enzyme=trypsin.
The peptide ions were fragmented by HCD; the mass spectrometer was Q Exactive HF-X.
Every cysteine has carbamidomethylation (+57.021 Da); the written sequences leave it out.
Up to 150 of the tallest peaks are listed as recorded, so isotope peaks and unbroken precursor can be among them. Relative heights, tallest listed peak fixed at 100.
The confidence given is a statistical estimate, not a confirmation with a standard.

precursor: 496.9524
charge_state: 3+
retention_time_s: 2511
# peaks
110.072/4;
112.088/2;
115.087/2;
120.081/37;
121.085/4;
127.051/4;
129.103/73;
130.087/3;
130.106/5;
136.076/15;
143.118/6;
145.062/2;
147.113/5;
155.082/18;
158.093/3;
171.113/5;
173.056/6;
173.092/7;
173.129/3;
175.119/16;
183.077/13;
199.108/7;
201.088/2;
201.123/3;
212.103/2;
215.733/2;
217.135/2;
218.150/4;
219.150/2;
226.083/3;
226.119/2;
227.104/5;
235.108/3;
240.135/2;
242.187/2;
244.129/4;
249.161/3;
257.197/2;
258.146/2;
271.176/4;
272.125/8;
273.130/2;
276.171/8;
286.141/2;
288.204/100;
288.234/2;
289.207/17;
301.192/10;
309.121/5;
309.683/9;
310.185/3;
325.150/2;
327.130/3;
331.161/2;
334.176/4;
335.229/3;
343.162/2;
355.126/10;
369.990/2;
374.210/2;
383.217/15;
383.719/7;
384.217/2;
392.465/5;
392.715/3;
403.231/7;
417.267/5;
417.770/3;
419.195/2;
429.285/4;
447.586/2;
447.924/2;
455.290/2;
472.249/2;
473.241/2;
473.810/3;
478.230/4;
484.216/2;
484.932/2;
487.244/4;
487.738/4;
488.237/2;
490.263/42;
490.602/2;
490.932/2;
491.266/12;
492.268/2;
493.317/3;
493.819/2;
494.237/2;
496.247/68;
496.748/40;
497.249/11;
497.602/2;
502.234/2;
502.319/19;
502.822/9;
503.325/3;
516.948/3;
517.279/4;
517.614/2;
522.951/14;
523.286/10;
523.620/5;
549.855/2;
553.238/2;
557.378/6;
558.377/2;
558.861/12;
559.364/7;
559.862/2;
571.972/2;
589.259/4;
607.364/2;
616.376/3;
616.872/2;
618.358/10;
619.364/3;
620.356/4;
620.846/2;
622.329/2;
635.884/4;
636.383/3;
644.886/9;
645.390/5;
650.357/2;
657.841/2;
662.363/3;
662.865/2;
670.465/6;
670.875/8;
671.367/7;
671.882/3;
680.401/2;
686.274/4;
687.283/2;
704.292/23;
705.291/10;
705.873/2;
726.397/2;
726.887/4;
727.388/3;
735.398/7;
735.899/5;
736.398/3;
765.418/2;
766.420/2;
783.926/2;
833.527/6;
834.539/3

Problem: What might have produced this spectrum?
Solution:
  EAGDLGLYLKKPGK (confidence 99%)

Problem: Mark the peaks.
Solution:
129.103 → y1-18
130.087 → y1-17
130.106 → y1-18 13C
136.076 → imm. Y
147.113 → y1
173.092 → a2
183.077 → b2-18
201.088 → b2
301.192 → y3
355.126 → b4-18
417.267 → y7^2+
417.770 → y7^2+ 13C
429.285 → y4
473.810 → y8^2+
502.319 → y9^2+
502.822 → y9^2+ 13C
503.325 → y9^2+ 13C2
557.378 → y5
558.377 → y5 13C
558.861 → y10^2+
559.364 → y10^2+ 13C
559.862 → y10^2+ 13C2
607.364 → y11-18^2+
616.376 → y11^2+
616.872 → y11^2+ 13C
635.884 → y12-18^2+
636.383 → y12-18^2+ 13C
644.886 → y12^2+
645.390 → y12^2+ 13C
670.465 → y6
680.401 → y13^2+
833.527 → y7

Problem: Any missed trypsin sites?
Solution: Cleavage did not occur after K10; the total is 1.

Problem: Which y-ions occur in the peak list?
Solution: y1, y3, y4, y5, y6, y7, y8, y9, y10, y11, y12 and y13.

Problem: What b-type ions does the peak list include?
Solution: b2.